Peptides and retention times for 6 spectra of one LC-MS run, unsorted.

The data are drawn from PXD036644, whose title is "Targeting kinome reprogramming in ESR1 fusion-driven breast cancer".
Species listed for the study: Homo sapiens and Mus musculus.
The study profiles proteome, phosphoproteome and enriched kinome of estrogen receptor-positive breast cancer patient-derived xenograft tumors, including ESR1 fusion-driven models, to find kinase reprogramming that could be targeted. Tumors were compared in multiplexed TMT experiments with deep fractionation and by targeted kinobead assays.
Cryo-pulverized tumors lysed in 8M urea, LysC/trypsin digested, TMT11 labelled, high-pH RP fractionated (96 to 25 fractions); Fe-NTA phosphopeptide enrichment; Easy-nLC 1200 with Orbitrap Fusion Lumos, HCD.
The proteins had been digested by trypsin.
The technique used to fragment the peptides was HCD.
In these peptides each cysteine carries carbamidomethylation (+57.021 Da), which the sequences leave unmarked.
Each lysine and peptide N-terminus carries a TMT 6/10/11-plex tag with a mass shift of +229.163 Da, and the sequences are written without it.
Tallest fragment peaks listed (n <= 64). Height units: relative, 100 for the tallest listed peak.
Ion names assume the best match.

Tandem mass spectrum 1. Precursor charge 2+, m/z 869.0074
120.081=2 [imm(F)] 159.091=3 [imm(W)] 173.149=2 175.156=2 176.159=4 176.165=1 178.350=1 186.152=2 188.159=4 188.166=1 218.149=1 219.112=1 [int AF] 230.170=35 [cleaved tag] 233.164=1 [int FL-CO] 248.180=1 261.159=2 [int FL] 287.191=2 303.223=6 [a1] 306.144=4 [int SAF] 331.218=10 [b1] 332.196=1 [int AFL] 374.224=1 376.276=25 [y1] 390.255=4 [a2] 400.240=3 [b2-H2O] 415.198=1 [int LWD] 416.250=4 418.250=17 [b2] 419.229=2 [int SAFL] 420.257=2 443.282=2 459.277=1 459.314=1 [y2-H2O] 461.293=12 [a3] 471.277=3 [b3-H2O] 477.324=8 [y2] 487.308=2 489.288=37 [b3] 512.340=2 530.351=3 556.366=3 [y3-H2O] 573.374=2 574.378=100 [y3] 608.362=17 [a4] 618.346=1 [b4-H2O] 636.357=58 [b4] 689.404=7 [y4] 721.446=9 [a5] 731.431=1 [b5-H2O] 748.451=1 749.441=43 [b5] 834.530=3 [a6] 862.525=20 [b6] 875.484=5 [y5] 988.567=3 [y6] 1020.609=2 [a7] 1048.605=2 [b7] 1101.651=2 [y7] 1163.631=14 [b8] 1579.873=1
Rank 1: TSAFLLWDPTK - strong
RT: 92.7 min

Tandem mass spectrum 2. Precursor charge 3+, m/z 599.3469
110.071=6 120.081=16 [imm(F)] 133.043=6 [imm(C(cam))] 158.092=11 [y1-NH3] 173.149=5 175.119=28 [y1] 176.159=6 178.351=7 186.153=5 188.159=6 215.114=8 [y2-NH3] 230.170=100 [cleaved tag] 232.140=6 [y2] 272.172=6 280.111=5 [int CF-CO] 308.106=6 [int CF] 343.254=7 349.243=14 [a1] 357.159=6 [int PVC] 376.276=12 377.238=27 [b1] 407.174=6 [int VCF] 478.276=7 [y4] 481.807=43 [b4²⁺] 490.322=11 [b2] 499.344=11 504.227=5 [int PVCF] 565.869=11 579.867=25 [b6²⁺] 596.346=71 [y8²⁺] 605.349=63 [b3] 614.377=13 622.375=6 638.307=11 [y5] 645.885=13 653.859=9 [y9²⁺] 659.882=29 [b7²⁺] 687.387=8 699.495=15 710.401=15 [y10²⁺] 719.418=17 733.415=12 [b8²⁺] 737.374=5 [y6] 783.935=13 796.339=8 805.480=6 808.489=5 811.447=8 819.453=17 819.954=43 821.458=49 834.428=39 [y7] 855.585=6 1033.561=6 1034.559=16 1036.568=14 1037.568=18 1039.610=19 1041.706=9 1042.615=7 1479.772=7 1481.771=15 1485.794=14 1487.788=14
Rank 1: FIDKPVCFVGR - very strong
RT: 69.1 min

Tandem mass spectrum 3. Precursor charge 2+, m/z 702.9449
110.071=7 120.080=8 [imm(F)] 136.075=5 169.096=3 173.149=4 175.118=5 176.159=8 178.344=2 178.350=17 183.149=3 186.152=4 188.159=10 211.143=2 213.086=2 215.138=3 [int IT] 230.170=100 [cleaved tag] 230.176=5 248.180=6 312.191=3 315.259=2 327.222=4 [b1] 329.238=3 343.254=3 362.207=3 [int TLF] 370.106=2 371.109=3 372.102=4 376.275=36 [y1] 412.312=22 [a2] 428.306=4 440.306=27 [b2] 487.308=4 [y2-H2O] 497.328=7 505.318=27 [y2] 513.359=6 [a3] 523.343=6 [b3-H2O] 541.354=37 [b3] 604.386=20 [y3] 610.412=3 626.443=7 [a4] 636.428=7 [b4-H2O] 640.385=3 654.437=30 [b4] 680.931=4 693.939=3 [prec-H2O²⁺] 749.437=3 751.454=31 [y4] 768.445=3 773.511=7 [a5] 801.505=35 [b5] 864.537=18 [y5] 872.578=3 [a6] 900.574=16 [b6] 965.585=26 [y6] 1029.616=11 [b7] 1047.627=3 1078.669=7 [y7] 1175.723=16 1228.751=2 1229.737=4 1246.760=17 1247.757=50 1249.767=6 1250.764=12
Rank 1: PITLFVEK - very strong
RT: 86.6 min

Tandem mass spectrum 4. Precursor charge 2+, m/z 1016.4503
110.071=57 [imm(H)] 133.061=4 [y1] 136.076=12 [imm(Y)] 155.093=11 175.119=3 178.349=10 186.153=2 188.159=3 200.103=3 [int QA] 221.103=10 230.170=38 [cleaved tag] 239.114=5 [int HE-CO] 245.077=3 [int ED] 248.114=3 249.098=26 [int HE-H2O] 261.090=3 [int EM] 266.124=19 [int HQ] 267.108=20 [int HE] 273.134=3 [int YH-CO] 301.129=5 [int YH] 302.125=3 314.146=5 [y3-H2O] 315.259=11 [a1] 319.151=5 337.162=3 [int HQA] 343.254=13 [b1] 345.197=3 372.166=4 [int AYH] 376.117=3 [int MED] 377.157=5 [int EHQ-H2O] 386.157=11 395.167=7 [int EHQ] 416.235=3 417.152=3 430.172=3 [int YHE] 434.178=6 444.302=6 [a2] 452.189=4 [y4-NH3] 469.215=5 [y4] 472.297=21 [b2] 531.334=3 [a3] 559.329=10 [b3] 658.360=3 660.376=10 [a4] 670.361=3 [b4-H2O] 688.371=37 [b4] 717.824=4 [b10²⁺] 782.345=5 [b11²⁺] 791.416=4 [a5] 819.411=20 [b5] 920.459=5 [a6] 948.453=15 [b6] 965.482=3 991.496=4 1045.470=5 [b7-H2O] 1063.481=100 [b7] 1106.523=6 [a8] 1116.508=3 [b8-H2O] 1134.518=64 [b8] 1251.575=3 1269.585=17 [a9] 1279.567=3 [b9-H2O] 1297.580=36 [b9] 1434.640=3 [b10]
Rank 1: LESEMEDAYHEHQAN - very strong
RT: 47.7 min

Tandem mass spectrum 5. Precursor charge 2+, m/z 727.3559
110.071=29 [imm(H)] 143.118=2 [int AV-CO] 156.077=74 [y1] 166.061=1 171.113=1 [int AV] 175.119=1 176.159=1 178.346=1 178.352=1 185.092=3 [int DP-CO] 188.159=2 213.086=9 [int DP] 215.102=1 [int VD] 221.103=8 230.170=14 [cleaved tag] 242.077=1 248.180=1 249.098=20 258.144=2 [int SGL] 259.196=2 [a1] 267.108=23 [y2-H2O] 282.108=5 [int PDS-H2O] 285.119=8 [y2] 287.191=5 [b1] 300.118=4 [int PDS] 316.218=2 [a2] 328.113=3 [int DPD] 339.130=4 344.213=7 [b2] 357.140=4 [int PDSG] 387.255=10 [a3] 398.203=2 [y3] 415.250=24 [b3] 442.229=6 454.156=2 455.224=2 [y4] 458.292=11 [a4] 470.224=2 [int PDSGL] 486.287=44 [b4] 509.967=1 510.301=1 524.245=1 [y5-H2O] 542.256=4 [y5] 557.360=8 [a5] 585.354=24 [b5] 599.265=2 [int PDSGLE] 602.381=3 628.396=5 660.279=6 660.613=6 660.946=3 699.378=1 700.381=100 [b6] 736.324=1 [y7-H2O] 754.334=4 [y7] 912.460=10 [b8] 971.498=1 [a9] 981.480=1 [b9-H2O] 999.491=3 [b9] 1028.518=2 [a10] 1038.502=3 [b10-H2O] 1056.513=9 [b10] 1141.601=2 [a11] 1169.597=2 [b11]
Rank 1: GGAAVDPDSGLEH - very strong
RT: 37.1 min

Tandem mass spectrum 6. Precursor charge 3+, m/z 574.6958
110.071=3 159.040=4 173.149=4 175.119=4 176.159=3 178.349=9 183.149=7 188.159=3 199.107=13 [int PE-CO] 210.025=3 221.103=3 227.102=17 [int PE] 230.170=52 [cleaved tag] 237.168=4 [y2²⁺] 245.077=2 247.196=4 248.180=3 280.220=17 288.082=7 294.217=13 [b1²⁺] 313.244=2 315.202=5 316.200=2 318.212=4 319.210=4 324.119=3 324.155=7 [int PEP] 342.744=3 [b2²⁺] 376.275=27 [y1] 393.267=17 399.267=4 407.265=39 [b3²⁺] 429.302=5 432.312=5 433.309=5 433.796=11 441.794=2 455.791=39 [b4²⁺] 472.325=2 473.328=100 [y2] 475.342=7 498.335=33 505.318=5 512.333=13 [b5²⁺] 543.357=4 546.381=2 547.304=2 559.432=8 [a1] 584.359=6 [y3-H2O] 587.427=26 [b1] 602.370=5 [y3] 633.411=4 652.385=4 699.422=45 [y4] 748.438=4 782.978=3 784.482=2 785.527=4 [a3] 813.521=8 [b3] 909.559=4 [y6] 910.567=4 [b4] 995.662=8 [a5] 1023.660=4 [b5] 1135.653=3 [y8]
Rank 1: KPEPIPEPK - very strong
RT: 44.6 min